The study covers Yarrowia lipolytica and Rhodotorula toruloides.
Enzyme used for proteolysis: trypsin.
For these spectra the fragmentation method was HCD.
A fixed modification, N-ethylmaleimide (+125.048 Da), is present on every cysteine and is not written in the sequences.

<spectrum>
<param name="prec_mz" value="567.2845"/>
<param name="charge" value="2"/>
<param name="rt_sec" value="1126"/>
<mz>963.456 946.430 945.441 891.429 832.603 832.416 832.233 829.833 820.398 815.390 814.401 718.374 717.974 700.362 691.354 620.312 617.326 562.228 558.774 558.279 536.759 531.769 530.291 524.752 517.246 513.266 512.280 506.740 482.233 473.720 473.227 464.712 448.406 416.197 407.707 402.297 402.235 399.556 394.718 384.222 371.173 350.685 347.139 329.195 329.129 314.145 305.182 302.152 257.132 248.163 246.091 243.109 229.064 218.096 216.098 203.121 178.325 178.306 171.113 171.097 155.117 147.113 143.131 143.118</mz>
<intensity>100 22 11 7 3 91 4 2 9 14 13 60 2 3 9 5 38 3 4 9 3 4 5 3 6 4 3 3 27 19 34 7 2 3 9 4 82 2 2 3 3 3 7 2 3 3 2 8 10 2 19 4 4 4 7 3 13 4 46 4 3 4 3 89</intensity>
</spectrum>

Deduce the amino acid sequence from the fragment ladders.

For the precursor at m/z 567.2845 in charge state 2+, the neutral mass is 1132.554 Da.

y series read C-terminus first; origin at water plus a proton (19.018):
y1 147.113: +128.095 = K
y2 248.163: +101.050 = T
y3 305.182: +57.019 = G
y4 402.235: +97.053 = P
y5 530.291: +128.056 = Q
y6 617.326: +87.035 = S
y7 718.374: +101.048 = T
y8 832.416: +114.042 = N
y9 963.456: +131.040 = M
Last y -> MH+ (whole peptide): 170.11 = a gap that may be A + V, or G + L/I (this step gives no order)

With a proton (1.007) as the starting point, the b ladder from the N-terminus reads:
b2 171.113: +170.106 = a gap that may be A + V, or G + L/I (this step gives no order)
b3 302.152: +131.039 = M
b4 416.197: +114.045 = N
b5 517.246: +101.049 = T

The steps fix <gap 170.106>MNTSQPGTK, where a mass stands for residues that they leave open.

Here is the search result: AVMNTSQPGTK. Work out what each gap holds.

The gap of 170.106 is AV, calculated 170.106.
Its calculated mass is 1132.555 Da, and the precursor gives 1132.554.

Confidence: firm
Peak annotations: 143.118 = a2 | 147.113 = y1 | 171.113 = b2 | 216.098 = NT internal | 218.096 = MN-CO internal | 246.091 = MN internal | 248.163 = y2 | 302.152 = b3 | 305.182 = y3 | 329.129 = MNT-H2O internal | 347.139 = MNT internal | 350.685 = y7-H2O^2+ | 384.222 = y4-H2O | 402.235 = y4 | 407.707 = y8-H2O^2+ | 416.197 = b4 | 473.227 = y9-H2O^2+ | 473.720 = y9-NH3^2+ | 482.233 = y9^2+ | 512.280 = y5-H2O | 513.266 = y5-NH3 | 517.246 = b5 | 530.291 = y5 | 531.769 = y10^2+ | 558.279 = precursor-H2O^2+ | 558.774 = precursor-NH3^2+ | 617.326 = y6 | 700.362 = y7-H2O | 718.374 = y7 | 814.401 = y8-H2O | 815.390 = y8-NH3 | 832.416 = y8 | 945.441 = y9-H2O | 946.430 = y9-NH3 | 963.456 = y9